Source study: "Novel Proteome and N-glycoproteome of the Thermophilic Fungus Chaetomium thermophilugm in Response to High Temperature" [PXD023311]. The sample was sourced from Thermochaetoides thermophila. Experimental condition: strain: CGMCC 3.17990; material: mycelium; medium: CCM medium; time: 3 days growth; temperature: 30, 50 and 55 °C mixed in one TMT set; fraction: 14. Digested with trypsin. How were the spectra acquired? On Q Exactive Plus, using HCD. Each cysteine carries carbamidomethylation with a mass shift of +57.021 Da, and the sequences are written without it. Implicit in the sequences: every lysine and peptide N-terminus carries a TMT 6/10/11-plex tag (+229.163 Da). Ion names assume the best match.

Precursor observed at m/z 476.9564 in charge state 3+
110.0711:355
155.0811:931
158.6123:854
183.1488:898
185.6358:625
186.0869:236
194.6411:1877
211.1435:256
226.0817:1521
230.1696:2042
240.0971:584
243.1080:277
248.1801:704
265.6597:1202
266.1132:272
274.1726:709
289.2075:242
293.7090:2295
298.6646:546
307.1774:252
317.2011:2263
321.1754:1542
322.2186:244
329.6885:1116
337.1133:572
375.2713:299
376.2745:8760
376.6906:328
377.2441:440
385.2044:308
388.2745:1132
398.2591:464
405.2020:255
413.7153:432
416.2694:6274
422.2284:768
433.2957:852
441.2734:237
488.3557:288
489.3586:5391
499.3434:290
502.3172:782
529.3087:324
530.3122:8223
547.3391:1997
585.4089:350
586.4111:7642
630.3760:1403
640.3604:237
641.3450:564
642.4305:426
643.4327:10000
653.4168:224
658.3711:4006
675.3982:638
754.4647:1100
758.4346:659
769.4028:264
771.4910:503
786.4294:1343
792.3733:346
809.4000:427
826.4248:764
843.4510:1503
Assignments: [(376.2745, "y1"), (489.3586, "y2"), (586.4111, "y3"), (293.7090, "y3++"), (643.4327, "y4"), (322.2186, "y4++"), (771.4910, "y5"), (317.2011, "b1"), (416.2694, "b2"), (530.3122, "b3"), (658.3711, "b4"), (786.4294, "b5"), (843.4510, "b6"), (754.4647, "y5-NH3"), (398.2591, "b2-H2O"), (640.3604, "b4-H2O"), (641.3450, "b4-NH3"), (769.4028, "b5-NH3"), (826.4248, "b6-NH3"), (289.2075, "a1"), (388.2745, "a2"), (502.3172, "a3"), (630.3760, "a4"), (758.4346, "a5"), (155.0811, "int GP"), (183.1488, "int PL-CO"), (186.0869, "int QG"), (211.1435, "int PL"), (243.1080, "int NQ"), (230.1696, "tag ion")]
Sequence: SVNQQGPLK
Chance of being right: 99%
PTMs: only the fixed ones
Elemental formula: C57[13C]8H111N15[15N]2O18
Monoisotopic mass: 1427.8502 Da
Mass error: -2.0 ppm
Explained intensity: 76%
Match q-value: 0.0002